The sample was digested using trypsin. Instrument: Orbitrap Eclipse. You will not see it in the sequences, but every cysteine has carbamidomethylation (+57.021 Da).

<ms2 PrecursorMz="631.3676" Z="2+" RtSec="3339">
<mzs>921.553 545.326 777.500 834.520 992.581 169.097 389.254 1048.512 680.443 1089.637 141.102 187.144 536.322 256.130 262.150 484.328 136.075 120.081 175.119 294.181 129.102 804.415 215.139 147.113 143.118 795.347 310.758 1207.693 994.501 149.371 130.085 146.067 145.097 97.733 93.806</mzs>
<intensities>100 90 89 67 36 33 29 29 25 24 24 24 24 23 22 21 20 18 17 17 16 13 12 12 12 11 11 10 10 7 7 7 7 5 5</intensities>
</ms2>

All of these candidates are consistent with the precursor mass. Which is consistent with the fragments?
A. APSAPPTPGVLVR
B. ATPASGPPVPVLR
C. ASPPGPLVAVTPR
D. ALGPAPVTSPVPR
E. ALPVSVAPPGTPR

B fits best.

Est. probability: 0.99
Matched peaks: 141.102 int PA-28; 145.097 a_2; 169.097 int PA; 175.119 y_1; 256.130 int PAS; 294.181 int PPV; 389.254 y_7^2+; 484.328 y_4; 536.322 y_11-18^2+; 545.326 y_11^2+; 680.443 y_6; 777.500 y_7; 834.520 y_8; 921.553 y_9; 992.581 y_10; 1089.637 y_11